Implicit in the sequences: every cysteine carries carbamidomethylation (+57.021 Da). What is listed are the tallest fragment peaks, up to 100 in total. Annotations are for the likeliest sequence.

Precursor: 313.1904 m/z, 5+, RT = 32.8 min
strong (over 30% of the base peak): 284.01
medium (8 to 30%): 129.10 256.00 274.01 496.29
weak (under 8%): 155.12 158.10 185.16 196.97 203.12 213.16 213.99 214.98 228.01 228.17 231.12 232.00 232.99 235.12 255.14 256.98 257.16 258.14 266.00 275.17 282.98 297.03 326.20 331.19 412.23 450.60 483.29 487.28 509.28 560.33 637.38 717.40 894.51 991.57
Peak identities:
m/z 275.17: y2+ +QK
m/z 412.23: y3+ +H
m/z 509.28: y4+ +P
m/z 255.14: y4++
m/z 637.38: y5+ +K
m/z 894.51: y8+ +GSI
m/z 991.57: y9+ +P
m/z 496.29: y9++
m/z 331.19: y9+++
m/z 560.33: y10++ +K
m/z 450.60: y12+++ +MV
m/z 213.16: b2+ +LV
m/z 129.10: y1-H2O+
m/z 257.16: y2-H2O+
m/z 258.14: y2-NH3+
m/z 487.28: y9-H2O++
m/z 326.20: b6-NH3++
m/z 185.16: a2+
Sequence: LVMVKPGSIKPHQK (99%)
Calculated mass: 1560.9174 Da
Bond coverage: 8 of 13
Protein match: Elongation factor Tu, mitochondrial (TUFM, P49411)
Neutral mass: 1560.916 Da
Stretches of unproven order: L1-V2, M3-V4, G7-I9, Q13-K14

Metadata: Species: Homo sapiens. Acquired with HCD fragmentation.